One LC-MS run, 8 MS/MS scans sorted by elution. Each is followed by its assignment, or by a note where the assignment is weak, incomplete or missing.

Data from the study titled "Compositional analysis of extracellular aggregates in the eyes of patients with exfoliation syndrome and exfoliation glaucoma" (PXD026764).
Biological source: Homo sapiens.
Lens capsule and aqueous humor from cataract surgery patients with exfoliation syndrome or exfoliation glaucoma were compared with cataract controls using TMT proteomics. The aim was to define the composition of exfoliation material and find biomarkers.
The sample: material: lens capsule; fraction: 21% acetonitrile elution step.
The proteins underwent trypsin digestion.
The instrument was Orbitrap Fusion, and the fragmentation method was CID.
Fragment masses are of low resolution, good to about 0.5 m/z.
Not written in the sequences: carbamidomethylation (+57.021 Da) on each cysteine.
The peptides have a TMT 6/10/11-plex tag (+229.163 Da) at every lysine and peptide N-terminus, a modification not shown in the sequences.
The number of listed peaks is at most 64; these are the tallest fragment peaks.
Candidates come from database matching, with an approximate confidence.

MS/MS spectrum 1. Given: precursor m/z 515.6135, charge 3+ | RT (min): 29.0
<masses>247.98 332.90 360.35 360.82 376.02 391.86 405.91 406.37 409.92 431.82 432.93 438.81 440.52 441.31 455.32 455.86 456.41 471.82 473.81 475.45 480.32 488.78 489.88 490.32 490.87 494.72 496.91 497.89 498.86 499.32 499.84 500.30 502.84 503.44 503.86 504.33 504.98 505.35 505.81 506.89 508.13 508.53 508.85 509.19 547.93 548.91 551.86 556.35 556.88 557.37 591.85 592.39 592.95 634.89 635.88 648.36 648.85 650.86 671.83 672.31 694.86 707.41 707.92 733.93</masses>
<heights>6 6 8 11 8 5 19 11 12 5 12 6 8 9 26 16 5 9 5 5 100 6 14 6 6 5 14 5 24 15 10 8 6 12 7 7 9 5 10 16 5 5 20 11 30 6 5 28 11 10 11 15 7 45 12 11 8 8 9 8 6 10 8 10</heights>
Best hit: HGQVCVSN[Deamidated]GK 0.90
Fragment annotation:
376.02 → y1+
432.93 → y2+
547.93 → y3+
634.89 → y4+
496.91 → y7++
405.91 → b5++ or b2-H2O+
548.91 → y3+ isotope
635.88 → y4+ isotope

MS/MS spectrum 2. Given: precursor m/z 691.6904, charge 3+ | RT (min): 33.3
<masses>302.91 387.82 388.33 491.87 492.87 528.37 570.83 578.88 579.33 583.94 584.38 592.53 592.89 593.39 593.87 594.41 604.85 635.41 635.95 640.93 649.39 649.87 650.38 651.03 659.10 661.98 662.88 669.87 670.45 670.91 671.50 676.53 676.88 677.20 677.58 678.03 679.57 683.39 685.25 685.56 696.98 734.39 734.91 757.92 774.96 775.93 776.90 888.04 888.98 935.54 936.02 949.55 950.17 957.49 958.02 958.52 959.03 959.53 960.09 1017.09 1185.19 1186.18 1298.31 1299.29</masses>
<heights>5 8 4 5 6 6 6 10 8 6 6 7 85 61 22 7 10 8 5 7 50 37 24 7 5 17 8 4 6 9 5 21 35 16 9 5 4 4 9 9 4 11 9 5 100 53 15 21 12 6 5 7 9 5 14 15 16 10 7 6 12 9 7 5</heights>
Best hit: GRP[Oxidation]GTP[Oxidation]GTAEIP[Oxidation]GP[Oxidation]P[Oxidation]GFR 0.35 / anything else 0.65
Fragment annotation:
491.87 → y4+
604.85 → y5+
302.91 → y5++
661.98 → y6+
774.96 → y7+
387.82 → y7++
888.04 → y8+
1017.09 → y9+
528.37 → b9++
1185.19 → b10+
592.89 → b10++
1298.31 → b11+
649.39 → b11++
734.39 → b13++
950.17 → b17++
757.92 → y7-NH3+
685.56 → parent-H2O+++
662.88 → y6+ isotope
775.93 → y7+ isotope
888.98 → y8+ isotope
1186.18 → b10+ isotope
1299.29 → b11+ isotope

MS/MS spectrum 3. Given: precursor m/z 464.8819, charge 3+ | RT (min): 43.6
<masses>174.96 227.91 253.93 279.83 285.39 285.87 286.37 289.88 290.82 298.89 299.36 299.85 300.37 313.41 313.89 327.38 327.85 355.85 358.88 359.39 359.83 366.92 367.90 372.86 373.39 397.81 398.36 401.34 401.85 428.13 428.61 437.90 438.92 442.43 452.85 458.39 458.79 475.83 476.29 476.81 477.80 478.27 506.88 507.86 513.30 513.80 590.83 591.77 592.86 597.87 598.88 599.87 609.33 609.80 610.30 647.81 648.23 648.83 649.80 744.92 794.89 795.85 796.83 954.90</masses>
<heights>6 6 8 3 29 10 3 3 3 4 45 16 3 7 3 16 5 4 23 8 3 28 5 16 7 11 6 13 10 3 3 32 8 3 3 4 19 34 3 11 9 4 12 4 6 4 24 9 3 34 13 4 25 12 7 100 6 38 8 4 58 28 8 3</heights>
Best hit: HACFGDWDR 0.99
Fragment annotation:
289.88 → y2+
475.83 → y3+
590.83 → y4+
647.81 → y5+
794.89 → y6+
397.81 → y6++
954.90 → y7+
513.30 → y8++
366.92 → b1+
437.90 → b2+
597.87 → b3+
299.36 → b3++
744.92 → b4+
372.86 → b4++
401.34 → b5++
609.33 → b8++
367.90 → b1+ isotope
438.92 → b2+ isotope
591.77 → y4+ isotope
598.88 → b3+ isotope
795.85 → y6+ isotope

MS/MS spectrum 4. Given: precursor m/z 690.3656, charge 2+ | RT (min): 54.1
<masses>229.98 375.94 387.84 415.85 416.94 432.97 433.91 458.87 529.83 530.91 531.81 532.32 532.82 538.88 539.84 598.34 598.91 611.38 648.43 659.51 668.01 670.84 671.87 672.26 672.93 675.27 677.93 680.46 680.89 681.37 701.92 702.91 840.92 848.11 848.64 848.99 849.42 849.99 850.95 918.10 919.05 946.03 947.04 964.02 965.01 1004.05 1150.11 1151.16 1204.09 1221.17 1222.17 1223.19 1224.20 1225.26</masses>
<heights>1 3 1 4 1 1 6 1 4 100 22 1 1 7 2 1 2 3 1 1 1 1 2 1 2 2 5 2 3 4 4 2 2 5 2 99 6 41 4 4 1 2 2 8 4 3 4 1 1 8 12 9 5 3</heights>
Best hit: GEN[Deamidated]FYYK 0.90
Fragment annotation:
375.94 → y1+
538.88 → y2+
701.92 → y3+
848.99 → y4+
964.02 → y5+
415.85 → b2+
530.91 → b3+
677.93 → b4+
840.92 → b5+
1004.05 → b6+
416.94 → b2+ isotope
531.81 → b3+ isotope
539.84 → y2+ isotope
702.91 → y3+ isotope
965.01 → y5+ isotope

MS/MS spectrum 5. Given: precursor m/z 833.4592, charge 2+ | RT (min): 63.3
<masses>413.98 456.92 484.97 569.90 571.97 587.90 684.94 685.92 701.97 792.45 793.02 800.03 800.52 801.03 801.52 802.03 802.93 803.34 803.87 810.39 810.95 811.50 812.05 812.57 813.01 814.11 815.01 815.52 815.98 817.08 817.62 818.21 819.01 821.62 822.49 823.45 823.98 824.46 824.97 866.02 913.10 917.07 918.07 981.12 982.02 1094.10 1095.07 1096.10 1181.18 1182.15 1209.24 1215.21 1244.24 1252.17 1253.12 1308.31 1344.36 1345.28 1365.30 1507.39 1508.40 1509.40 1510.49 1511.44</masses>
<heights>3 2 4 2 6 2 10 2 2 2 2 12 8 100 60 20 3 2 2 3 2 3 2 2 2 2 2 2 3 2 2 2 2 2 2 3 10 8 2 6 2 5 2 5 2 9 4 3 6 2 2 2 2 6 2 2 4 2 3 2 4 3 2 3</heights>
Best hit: QVLDN[Deamidated]LTM[Oxidation]EK 0.30 / anything else 0.70
Fragment annotation:
866.02 → y5+
981.12 → y6+
1308.31 → y9+
684.94 → b4+
800.03 → b5+
823.98 → parent-H2O++
685.92 → b4+ isotope
982.02 → y6+ isotope

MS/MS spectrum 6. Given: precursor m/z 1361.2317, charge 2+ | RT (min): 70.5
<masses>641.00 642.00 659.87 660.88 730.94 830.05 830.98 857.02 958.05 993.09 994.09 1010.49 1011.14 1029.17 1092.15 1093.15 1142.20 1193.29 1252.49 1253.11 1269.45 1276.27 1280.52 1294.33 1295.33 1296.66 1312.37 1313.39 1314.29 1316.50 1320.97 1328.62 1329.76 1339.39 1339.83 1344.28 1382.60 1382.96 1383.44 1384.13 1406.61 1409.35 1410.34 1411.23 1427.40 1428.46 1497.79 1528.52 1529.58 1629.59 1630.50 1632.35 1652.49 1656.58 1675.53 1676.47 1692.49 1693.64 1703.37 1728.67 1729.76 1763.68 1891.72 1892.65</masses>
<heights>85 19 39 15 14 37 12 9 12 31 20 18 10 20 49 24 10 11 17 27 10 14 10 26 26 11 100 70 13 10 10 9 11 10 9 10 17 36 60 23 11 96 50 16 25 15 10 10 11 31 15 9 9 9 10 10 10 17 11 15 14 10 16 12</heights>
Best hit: SDIDAVYVTTN[Deamidated]GIIATSEPPAK 0.95
Fragment annotation:
641.00 → y4+
857.02 → y6+
958.05 → y7+
1029.17 → y8+
1142.20 → y9+
1312.37 → y11+
1427.40 → y12+
1528.52 → y13+
1629.59 → y14+
1728.67 → y15+
1891.72 → y16+
659.87 → b4+
730.94 → b5+
830.05 → b6+
993.09 → b7+
1092.15 → b8+
1193.29 → b9+
1294.33 → b10+
1409.35 → b11+
1692.49 → b14+
1763.68 → b15+
1276.27 → b10-H2O+
1675.53 → b14-NH3+
660.88 → b4+ isotope
830.98 → b6+ isotope
994.09 → b7+ isotope
1093.15 → b8+ isotope
1313.39 → y11+ isotope
1410.34 → b11+ isotope
1428.46 → y12+ isotope
1529.58 → y13+ isotope
1630.50 → y14+ isotope
1676.47 → b14-NH3+ isotope
1729.76 → y15+ isotope
1892.65 → y16+ isotope

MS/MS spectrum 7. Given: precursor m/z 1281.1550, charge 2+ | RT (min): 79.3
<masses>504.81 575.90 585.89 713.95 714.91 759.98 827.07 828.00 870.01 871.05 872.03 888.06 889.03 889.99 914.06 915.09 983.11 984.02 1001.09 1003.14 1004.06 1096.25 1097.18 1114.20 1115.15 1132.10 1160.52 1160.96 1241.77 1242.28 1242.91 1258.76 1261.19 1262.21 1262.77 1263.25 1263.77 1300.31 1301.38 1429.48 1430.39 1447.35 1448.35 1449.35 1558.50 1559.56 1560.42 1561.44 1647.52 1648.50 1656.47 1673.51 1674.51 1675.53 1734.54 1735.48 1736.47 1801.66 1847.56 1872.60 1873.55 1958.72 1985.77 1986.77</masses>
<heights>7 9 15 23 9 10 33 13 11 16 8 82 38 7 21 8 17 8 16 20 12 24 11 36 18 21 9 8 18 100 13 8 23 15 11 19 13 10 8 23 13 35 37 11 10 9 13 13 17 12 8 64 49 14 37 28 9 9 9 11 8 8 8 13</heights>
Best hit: VQEQLSSLWEEN[Deamidated]QALATQTR 0.95
Fragment annotation:
504.81 → y4+
575.90 → y5+
759.98 → y7+
888.06 → y8+
1003.14 → y9+
1132.10 → y10+
1261.19 → y11+
1447.35 → y12+
1560.42 → y13+
1647.52 → y14+
1734.54 → y15+
1847.56 → y16+
585.89 → b3+
713.95 → b4+
827.07 → b5+
914.06 → b6+
1001.09 → b7+
1114.20 → b8+
1300.31 → b9+
1429.48 → b10+
1558.50 → b11+
1673.51 → b12+
1801.66 → b13+
1872.60 → b14+
1985.77 → b15+
870.01 → y8-H2O+
871.05 → y8-NH3+
983.11 → b7-H2O+
1096.25 → b8-H2O+
1656.47 → b12-NH3+
714.91 → b4+ isotope
828.00 → b5+ isotope
872.03 → y8-NH3+ isotope
889.03 → y8+ isotope
915.09 → b6+ isotope
1004.06 → y9+ isotope
1115.15 → b8+ isotope
1262.21 → y11+ isotope
1301.38 → b9+ isotope
1430.39 → b10+ isotope
1448.35 → y12+ isotope
1559.56 → b11+ isotope
1561.44 → y13+ isotope
1648.50 → y14+ isotope
1674.51 → b12+ isotope
1735.48 → y15+ isotope
1873.55 → b14+ isotope

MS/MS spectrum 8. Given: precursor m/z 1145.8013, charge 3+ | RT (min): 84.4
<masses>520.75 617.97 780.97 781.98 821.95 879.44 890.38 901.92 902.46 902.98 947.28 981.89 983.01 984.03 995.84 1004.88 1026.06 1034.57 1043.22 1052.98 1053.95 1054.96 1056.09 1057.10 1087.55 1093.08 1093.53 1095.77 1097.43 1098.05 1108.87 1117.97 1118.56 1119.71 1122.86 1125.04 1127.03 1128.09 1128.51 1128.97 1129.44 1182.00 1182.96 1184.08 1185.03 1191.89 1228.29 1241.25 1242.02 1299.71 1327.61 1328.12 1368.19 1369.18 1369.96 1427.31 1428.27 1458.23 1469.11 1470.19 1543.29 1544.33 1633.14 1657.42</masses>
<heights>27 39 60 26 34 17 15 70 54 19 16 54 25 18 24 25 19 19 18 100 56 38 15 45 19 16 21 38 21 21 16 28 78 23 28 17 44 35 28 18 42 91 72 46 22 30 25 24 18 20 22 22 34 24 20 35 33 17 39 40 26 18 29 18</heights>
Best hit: Q[Deamidated]FLYGGCEGNAN[Deamidated]NFYTWEACDDACWR 0.35 / Q[Deamidated]FLYGGCEGNANN[Deamidated]FYTWEACDDACWR 0.15 / Q[Deamidated]FLYGGCEGN[Deamidated]ANNFYTWEACDDACWR 0.15 / QFLYGGCEGN[Deamidated]AN[Deamidated]NFYTWEACDDACWR 0.15 / anything else 0.20
These differ only in where the modification sits.
Fragment annotation (best match):
520.75 → y3+
821.95 → y6+
981.89 → y7+
1052.98 → y8+
1182.00 → y9+
1368.19 → y10+
1469.11 → y11+
890.38 → y13++
947.28 → y14++
1004.88 → y15++
1097.43 → y17++
1327.61 → y22++
1427.31 → b11+
901.92 → b14++
1034.57 → b16++
1127.03 → b17++
1191.89 → b18++
1458.23 → b23++
983.01 → y7+ isotope
1053.95 → y8+ isotope
1182.96 → y9+ isotope
1369.18 → y10+ isotope
1428.27 → b11+ isotope
1470.19 → y11+ isotope